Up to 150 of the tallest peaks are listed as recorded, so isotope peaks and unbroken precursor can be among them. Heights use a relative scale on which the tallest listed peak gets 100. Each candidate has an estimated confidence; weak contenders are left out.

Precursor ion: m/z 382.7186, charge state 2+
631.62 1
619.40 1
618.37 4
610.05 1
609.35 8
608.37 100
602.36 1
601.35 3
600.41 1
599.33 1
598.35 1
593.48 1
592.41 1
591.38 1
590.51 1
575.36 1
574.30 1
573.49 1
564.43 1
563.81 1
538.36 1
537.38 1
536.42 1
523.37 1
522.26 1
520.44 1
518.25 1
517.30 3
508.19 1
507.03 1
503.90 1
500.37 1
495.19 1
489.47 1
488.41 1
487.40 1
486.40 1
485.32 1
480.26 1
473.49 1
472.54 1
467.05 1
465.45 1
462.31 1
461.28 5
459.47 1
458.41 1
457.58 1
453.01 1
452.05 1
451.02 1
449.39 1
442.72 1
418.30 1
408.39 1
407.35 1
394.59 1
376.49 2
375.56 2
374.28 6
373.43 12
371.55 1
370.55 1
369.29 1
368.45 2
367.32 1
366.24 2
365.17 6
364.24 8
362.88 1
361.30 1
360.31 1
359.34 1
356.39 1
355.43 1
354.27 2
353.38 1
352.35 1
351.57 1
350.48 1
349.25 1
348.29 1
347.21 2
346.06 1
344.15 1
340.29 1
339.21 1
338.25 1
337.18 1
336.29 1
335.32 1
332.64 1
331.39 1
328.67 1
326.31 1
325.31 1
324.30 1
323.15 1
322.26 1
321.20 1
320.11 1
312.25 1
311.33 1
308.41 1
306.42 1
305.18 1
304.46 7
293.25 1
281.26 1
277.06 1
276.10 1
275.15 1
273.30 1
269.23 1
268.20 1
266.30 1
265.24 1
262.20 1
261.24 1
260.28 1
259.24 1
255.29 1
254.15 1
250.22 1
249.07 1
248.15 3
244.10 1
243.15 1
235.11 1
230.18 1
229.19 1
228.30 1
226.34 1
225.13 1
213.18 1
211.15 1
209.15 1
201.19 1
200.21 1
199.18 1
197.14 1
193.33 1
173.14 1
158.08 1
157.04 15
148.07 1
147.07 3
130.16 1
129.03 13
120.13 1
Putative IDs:
- GVFNVTK - 99%
Mods: none
Elemental formula: C35H57N9O10
Calculated mass: 763.4228 Da
Mass error: -0.3 ppm
Bond coverage: 5 of 6
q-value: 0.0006
Residues the ladder does not order: G1-V2
Marked peaks:
  129.03 a2 or y1-H2O
  147.07 y1
  157.04 b2
  248.15 y2
  347.21 y3
  373.43 p-H2O++
  461.28 y4
  462.31 y4 iso1
  517.30 b5
  518.25 b5 iso1
  601.35 b6-NH3
  602.36 b6-NH3 iso1
  608.37 y5
  609.35 y5 iso1
  618.37 b6
  619.40 b6 iso1

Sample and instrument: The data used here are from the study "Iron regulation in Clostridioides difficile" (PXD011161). Sampled organism(s): Clostridioides difficile 050-P50-2011. Cells lysed by sonication in urea/thiourea/CHAPS buffer, acetone precipitation, SDS-PAGE with lanes cut into 10 slices, in-gel trypsin digestion; nanoLC (self-packed C18, 80 min acetic acid/acetonitrile gradient) on an Orbitrap Elite. Recorded for this sample: material: cells (cytoplasmic proteome); genotype: wild type; treatment: low iron; dose: 0.2 µM iron; time: exponential growth phase; medium: Clostridium difficile minimal medium (CDMM). The peptides result from digestion with trypsin. Instrument and fragmentation method: LTQ Orbitrap Elite, CID. Fragment masses are of low resolution, good to about 0.5 m/z.